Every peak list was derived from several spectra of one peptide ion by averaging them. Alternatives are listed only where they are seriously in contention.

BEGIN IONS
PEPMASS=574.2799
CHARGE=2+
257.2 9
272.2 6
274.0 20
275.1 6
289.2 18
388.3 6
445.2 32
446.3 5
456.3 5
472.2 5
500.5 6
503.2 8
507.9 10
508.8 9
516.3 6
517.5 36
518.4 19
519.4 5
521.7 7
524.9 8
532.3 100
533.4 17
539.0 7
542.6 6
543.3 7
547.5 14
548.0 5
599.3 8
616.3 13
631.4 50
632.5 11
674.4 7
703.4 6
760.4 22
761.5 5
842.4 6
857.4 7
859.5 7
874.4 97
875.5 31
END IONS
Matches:
  IC(cam)NEVSGVNR (0.99)
Chemical formula: C45H78N16O17S; Calculated mass: 1146.5452 Da; Bonds covered: 6 of 9; Protein match: GMP synthase [glutamine-hydrolyzing] (gua2, Q9P772); Order not fixed by the main ion series: I1-C2, N3-E4, N9-R10
Annotated peaks: y5 = 532.3; y8 = 874.4; y6 = 631.4; y4 = 445.2; y8 isotope = 875.5; y7 or b7 = 760.4; b2 = 274.0; y2 = 289.2; y5 isotope = 533.4; b5 = 616.3; y6 isotope = 632.5; b5-NH3 = 599.3; b8 = 859.5; y8-NH3 = 857.4; b6 = 703.4; y3 = 388.3; b8-NH3 = 842.4; y2-NH3 = 272.2; y4 isotope = 446.3

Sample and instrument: This one is from Schizosaccharomyces pombe. Method used for fragmentation: CID. Fragment tolerance: 0.5 m/z.